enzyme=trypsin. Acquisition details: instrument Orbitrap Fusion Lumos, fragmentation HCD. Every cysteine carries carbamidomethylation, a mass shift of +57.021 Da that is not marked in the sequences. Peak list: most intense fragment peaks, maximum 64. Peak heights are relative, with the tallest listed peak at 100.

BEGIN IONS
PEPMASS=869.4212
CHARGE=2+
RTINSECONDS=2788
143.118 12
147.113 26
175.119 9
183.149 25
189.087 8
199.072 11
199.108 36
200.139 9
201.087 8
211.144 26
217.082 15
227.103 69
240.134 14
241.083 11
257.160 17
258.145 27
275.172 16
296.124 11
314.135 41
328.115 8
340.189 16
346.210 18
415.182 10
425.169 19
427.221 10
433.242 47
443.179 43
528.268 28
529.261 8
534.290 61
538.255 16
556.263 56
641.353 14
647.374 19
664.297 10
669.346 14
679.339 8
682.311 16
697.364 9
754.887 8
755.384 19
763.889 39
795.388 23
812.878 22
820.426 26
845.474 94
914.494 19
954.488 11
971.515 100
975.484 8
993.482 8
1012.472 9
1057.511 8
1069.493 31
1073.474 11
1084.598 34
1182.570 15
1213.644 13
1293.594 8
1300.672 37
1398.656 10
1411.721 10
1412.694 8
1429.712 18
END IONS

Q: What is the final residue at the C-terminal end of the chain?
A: K (lysine).

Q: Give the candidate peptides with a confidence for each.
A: IPESELGS(ph)PTLTSAQK
Certainty: 0.99

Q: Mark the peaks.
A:
ion	m/z
y10-H3PO4	971.515
y8	845.474
PE internal	227.103
y5	534.290
b5	556.263
y4	433.242
PESE internal	443.179
PES internal	314.135
y15-H3PO4++	763.889
y13-H3PO4	1300.672
PT internal	199.108
y11-H3PO4	1084.598
y10	1069.493
a5	528.268
y2-NH3	258.145
precursor-H3PO4++	820.426
b2	211.144
y1	147.113
a2	183.149
b8-H3PO4	795.388
y15++	812.878
y6	647.374
y9-H3PO4	914.494
y14-H3PO4	1429.712
y3	346.210
y2-H2O	257.160
b5-H2O	538.255
y2	275.172
b3	340.189
y11	1182.570
ES internal	217.082
b6	669.346
a6	641.353
y12-H3PO4	1213.644
PES-H2O internal	296.124
ES-H2O internal	199.072
b4	427.221
y13	1398.656
y9	1012.472
b10-H3PO4	993.482
TS internal	189.087

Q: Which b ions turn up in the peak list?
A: b2, b3, b4, b5 and b6.

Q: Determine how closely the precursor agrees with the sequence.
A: Error +2.6 ppm vs. calculated m/z 869.4190.

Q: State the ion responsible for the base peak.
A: m/z: 971.515 | Ion: y10-H3PO4 | Description: the last 10 residues (GSPTLTSAQK), charge 1+ after loss of phosphoric acid